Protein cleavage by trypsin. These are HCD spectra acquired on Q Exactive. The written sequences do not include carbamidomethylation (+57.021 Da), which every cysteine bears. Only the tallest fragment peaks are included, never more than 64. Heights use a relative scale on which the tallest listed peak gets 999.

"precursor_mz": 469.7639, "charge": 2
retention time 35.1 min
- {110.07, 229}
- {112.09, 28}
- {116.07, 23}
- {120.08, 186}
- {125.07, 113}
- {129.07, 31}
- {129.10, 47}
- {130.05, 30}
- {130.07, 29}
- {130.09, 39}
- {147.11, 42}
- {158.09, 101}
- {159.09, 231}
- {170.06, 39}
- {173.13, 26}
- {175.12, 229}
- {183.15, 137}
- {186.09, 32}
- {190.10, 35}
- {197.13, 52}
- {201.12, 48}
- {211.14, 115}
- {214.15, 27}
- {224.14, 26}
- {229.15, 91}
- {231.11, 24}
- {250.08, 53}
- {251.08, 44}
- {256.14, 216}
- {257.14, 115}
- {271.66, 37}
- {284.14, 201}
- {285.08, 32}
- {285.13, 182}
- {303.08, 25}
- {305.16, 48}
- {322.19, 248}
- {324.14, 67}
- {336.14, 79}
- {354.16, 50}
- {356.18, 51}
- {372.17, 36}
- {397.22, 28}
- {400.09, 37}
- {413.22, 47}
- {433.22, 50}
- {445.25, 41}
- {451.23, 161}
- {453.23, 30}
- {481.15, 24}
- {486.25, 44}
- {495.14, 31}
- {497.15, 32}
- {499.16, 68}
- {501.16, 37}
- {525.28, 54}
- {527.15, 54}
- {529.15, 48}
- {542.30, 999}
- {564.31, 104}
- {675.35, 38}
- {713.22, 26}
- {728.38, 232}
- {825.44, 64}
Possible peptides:
* LPWPGNVR (confidence 99%)
Formula: C44H67N13O10; Calculated monoisotopic mass: 937.5134 Da; Mass error: -0.1 ppm; Cleavages seen: 5 of 7; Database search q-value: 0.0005; Precursor neutral mass: 937.513 Da
Marked peaks: {"y1": 175.12, "y4": 445.25, "y5": 542.30, "y5 2+": 271.66, "y6": 728.38, "y7": 825.44, "y7 2+": 413.22, "b2": 211.14, "b3": 397.22, "y1-NH3": 158.09, "y5-NH3": 525.28, "y6-NH3 2+": 356.18, "a2": 183.15, "int(PW-CO)": 256.14, "int(PW)": 284.14, "imm. R-NH3": 112.09, "imm. W": 159.09}